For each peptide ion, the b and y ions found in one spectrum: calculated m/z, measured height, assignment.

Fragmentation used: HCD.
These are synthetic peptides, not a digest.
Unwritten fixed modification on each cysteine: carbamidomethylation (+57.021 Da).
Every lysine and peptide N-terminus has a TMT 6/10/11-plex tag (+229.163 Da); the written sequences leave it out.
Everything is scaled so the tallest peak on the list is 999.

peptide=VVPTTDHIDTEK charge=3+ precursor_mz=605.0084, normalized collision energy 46
329.239,839 "b1";376.276,250 "y1";428.307,999 "b2";490.274,30 "b7++";505.318,110 "y2";525.360,10 "b3";
606.366,220 "y3";626.407,80 "b4";721.393,250 "y4";727.455,40 "b5";834.477,80 "y5";842.482,310 "b6"

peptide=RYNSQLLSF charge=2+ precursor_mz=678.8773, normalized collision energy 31
166.086,98 "y1";253.118,255 "y2";366.202,20 "y3";375.708,39 "b4++";439.738,392 "b5++";496.280,881 "b6++";
552.822,999 "b7++";596.338,607 "b8++";663.378,39 "b3";750.410,39 "b4";878.468,196 "b5";991.552,353 "b6";
1104.636,215 "b7";1191.668,39 "b8"

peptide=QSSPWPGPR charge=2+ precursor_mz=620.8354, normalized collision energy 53
175.119,410 "y1";272.172,178 "y2";329.193,82 "y3";358.229,999 "b1";426.246,397 "y4";445.261,766 "b2";
532.293,753 "b3";629.346,14 "b4";709.378,41 "y6";796.410,14 "y7";815.425,27 "b5";883.442,14 "y8"

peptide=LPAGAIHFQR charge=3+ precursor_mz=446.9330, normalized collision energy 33
175.119,230 "y1";294.156,719 "y4++";303.178,140 "y2";343.254,669 "b1";350.698,60 "y5++";414.727,20 "y7++";
445.276,20 "b7++";450.246,889 "y3";498.772,100 "y9++";511.344,90 "b3";568.366,719 "b4";587.305,949 "y4";
639.403,999 "b5";700.389,100 "y5";752.487,310 "b6";771.426,20 "y6";828.448,110 "y7";899.485,60 "y8";
996.537,30 "y9"

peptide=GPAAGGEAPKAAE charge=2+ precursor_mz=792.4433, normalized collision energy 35
287.192,679 "b1";384.244,60 "b2";455.282,390 "b3";526.319,470 "b4";583.340,190 "b5";640.362,130 "b6";
647.393,100 "y4";647.880,599 "b10++";649.351,60 "y12++";683.398,619 "b11++";718.917,370 "b12++";744.445,999 "y5";
769.404,779 "b7";815.482,450 "y6";840.441,549 "b8";944.525,110 "y7";1001.547,90 "y8";1058.568,320 "y9";
1129.605,130 "y10";1297.695,160 "y12"

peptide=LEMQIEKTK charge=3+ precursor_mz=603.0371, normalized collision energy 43
343.254,649 "b1";376.276,649 "y1";417.794,200 "y3++";472.297,999 "b2";477.323,529 "y2";482.316,100 "y4++";
538.858,90 "y5++";665.894,50 "b7++";668.407,170 "y7++";731.396,589 "b4";732.928,150 "y8++";834.581,100 "y3";
844.480,190 "b5";963.624,90 "y4";973.523,150 "b6";1076.708,50 "y5"